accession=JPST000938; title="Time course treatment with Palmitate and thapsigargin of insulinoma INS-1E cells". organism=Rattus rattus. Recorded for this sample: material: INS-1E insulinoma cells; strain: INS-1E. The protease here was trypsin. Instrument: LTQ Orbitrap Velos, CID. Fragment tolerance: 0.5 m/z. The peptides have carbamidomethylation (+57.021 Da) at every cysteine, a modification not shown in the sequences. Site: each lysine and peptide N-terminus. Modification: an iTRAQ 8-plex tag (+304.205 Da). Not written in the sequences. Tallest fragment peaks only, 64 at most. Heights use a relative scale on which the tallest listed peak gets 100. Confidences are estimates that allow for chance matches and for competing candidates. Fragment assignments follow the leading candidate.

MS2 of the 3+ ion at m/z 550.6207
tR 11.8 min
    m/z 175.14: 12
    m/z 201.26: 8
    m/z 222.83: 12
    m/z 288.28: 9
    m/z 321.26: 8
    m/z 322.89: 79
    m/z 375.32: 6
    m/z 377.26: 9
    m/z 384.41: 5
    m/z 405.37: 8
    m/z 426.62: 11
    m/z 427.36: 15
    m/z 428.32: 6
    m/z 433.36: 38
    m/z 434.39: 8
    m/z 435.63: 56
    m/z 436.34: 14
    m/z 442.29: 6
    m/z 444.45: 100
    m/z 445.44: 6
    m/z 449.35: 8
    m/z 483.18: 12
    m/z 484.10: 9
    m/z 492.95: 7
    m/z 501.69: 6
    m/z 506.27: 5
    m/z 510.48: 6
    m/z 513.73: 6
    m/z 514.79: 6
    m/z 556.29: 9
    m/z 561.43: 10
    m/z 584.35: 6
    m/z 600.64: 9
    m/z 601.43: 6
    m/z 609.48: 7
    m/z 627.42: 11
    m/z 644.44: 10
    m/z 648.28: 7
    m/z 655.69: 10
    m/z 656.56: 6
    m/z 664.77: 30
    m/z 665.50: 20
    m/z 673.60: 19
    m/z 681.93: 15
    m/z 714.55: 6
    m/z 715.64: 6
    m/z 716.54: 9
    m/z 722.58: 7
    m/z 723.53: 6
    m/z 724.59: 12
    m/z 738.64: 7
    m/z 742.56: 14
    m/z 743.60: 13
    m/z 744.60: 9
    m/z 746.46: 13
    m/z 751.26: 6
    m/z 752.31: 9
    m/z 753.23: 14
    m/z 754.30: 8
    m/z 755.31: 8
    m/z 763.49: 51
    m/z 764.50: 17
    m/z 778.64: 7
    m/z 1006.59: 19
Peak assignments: 175.14 [y1 +R], 288.28 [y2 +L], 222.83 [y3 2+ +R], 644.44 [y5 +AE], 322.89 [y5 2+], 609.48 [y10 2+], 433.36 [b1 +Q], 561.43 [b2 +Q], 763.49 [b4 +SD], 1006.59 [b6 +QD], 681.93 [b9 2+ +AER], 738.64 [b10 2+ +L], 427.36 [y3-NH3], 627.42 [y5-NH3], 746.46 [b4-NH3], 405.37 [a1], 444.45 [y3 or y7 2+], 428.32 [y3-NH3 isotope], 434.39 [b1 isotope], 764.50 [b4 isotope]
Proposed peptide: QQSDQDAERLR
Estimated probability: 0.99
Other possibilities: none
Modifications: only the fixed ones | Elemental formula: C59[13C]7H112N23[15N]O25 | Bonds covered: 7 of 10 | Source protein: Plectin (Plec, P30427) | Neutral mass: 1648.840 Da | Residues whose order the peaks leave open: S3-D4, Q5-D6, A7-E8